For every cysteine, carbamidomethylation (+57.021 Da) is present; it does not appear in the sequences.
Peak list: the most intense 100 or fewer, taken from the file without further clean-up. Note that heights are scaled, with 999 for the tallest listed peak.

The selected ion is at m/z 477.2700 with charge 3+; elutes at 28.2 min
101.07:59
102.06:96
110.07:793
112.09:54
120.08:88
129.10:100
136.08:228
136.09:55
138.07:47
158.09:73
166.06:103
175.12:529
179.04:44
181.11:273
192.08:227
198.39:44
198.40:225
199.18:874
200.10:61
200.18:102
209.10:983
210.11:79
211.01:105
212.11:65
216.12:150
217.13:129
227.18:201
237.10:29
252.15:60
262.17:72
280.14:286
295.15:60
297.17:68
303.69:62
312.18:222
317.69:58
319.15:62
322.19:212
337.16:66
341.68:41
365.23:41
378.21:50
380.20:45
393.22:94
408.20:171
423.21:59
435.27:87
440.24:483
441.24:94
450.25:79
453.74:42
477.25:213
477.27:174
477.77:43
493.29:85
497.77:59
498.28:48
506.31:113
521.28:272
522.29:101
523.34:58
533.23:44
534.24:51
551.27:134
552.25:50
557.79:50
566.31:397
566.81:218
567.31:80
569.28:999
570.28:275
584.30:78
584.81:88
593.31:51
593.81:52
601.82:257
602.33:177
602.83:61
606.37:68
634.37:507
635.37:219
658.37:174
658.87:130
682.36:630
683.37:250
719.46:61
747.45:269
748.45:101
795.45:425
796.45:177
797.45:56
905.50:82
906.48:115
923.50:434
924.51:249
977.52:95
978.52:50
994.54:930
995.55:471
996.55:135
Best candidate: IIAHAQLLEQHR via the M+1 peak, 0.90
Mods: none
Formula: C63H105N21O17
Theoretical neutral mass: 1427.7997 Da
Explained intensity: 82%
Backbone bonds with an ion: 11 of 11
Source protein: Multifunctional protein CAD (CAD, P27708)
Measured neutral mass: 1428.788 Da (M+1 peak)
Fragment assignments: 175.12 y1, 312.18 y2, 440.24 y3, 569.28 y4, 682.36 y5, 341.68 y5++, 795.45 y6, 923.50 y7, 994.54 y8, 497.77 y8++, 566.31 y9++, 601.82 y10++, 658.37 y11++, 227.18 b2, 435.27 b4, 506.31 b5, 634.37 b6, 317.69 b6++, 747.45 b7, 158.09 y1-NH3, 295.15 y2-NH3, 423.21 y3-NH3, 212.11 y3-NH3++, 551.27 y4-H2O, 552.25 y4-NH3, 905.50 y7-H2O, 906.48 y7-NH3, 453.74 y7-NH3++, 977.52 y8-NH3, 557.79 y9-NH3++, 593.31 y10-NH3++, 199.18 a2, 606.37 a6, 719.46 a7, 181.11 AH-CO internal, 200.10 AQ internal, 209.10 AH internal, 280.14 AHA internal, 322.19 IAH internal, 337.16 HAQ internal, 393.22 IAHA internal, 408.20 AHAQ internal, 450.25 HAQL internal, 101.07 Imm-Q, 102.06 Imm-E, 110.07 Imm-H, 112.09 Imm-R-NH3, 200.18 a2 13C, 210.11 AH internal 13C, 441.24 y3 13C, 498.28 y8++ 13C, 566.81 y9++ 13C, 567.31 y9++ 13C2, 570.28 y4 13C, 593.81 y10-NH3++ 13C, 602.33 y10++ 13C, 602.83 y10++ 13C2, 635.37 b6 13C, 658.87 y11++ 13C, 683.37 y5 13C, 748.45 b7 13C, 796.45 y6 13C, 797.45 y6 13C2, 924.51 y7 13C, 978.52 y8-NH3 13C, 995.55 y8 13C, 996.55 y8 13C2

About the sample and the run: This sample is of Homo sapiens origin. Conditions of this sample: strain: HEK293; material: cells; fraction: 03. Digested with trypsin. Precursors were fragmented using HCD.